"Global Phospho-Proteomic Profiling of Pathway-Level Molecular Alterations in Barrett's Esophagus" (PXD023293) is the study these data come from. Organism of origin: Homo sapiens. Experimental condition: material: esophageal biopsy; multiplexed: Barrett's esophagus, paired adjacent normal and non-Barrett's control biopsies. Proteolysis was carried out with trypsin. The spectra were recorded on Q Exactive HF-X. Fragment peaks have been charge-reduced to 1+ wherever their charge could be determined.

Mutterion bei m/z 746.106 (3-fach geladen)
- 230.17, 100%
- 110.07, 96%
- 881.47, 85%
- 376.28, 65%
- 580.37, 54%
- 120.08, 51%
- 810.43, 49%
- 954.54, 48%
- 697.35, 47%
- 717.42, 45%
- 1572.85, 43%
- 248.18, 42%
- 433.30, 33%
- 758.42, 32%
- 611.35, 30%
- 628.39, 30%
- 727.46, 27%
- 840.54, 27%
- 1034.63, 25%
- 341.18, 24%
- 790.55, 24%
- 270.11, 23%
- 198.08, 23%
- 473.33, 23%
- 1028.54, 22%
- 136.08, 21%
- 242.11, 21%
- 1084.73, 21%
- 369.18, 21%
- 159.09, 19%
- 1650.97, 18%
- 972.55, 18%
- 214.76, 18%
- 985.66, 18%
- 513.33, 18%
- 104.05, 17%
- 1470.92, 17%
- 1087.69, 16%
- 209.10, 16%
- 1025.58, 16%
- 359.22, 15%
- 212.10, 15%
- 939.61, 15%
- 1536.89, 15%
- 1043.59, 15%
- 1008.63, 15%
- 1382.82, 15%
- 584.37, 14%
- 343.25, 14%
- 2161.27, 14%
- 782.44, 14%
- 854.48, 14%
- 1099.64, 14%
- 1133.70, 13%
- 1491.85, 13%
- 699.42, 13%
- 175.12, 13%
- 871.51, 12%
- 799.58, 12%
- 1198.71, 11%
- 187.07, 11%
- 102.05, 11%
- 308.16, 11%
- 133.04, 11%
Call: [+229.1629]-LLGN[+0.9840]VLVC[+57.0215]VLAHHFGK[+229.1629]
Probability correct: 95%
Modifications: a TMT 6/10/11-plex tag on the N-terminus, deamidation on N4, carbamidomethylation on C8 and a TMT 6/10/11-plex tag on K16
Elemental formula: C98[13C]8H172N24[15N]2O24S
Theoretical neutral mass: 2235.2968 Da
Explained intensity: 40%
Source protein: Hemoglobin subunit beta (HBB, P68871)
Location: 106-121
Organism: Homo sapiens
Precursor neutral mass: 2235.296 Da
Annotated peaks:
  110.07 immonium H
  120.08 immonium F
  133.04 immonium C(cam)
  230.17 cleaved tag
  343.25 b1
  359.22 y4(2+)
  376.28 y1
  433.30 y2
  580.37 y3
  611.35 b4-NH3
  628.39 b4
  717.42 y4
  727.46 b5
  840.54 b6
  854.48 y5
  939.61 b7
  1099.64 b8
  1198.71 b9
  1382.82 b11